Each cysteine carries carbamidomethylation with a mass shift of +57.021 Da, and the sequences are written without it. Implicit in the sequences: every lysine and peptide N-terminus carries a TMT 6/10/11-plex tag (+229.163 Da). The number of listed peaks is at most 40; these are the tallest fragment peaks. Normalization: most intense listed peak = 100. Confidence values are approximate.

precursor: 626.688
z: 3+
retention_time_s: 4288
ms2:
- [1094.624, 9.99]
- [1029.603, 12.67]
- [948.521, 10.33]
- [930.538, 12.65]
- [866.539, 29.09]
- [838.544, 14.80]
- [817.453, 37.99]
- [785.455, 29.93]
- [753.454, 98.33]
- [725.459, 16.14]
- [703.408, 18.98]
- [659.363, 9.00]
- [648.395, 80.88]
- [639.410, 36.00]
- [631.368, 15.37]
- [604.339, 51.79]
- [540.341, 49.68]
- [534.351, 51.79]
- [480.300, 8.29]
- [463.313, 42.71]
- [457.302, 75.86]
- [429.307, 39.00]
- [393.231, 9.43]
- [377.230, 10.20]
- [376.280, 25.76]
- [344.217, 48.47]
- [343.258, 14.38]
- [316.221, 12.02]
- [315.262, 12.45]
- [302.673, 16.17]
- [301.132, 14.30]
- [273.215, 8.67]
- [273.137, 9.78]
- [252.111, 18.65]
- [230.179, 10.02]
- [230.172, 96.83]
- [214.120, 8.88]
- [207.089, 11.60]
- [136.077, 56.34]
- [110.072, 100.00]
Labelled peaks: 376.280 (y1); 463.313 (y2); 534.351 (y3); 648.395 (y4); 785.455 (y5); 393.231 (y5++); 948.521 (y6); 344.217 (b1); 457.302 (b2); 604.339 (b3); 703.408 (b4); 817.453 (b5); 930.538 (b6); 631.368 (y4-NH3); 540.341 (b3-CH4SO); 639.410 (b4-CH4SO); 753.454 (b5-CH4SO); 866.539 (b6-CH4SO); 1029.603 (b7-CH4SO); 316.221 (a1); 429.307 (a2); 214.120 (int. VN); 252.111 (int. HN); 273.137 (int. YH-CO); 301.132 (int. YH); 110.072 (imm(H)); 136.077 (imm(Y)); 230.172 (cleaved tag)
Candidates:
1. NIM(+15.99)VNIYHNASK: almost certain
Mods: oxidation on M3; Chemical formula: C77[13C]8H138N20[15N]2O23S; Bond coverage: 11 of 11; Protein match: Glutamate dehydrogenase (Dhaf_4852, B8G0B1); Location: 400-411; Species: Desulfitobacterium hafniense; Precursor neutral mass: 1877.042 Da; Order not fixed by the main ion series: none

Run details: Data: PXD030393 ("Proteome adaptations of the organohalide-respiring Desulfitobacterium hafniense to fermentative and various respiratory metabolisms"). The biological material was derived from Desulfitobacterium hafniense DCB-2. Sample details: strain: DCB-2; material: cells; extract: OFF-Gel peptide fraction; fraction: 12. Proteins were subjected to digestion with trypsin. For these measurements the instrument was Orbitrap Fusion Lumos and fragmentation was done by HCD.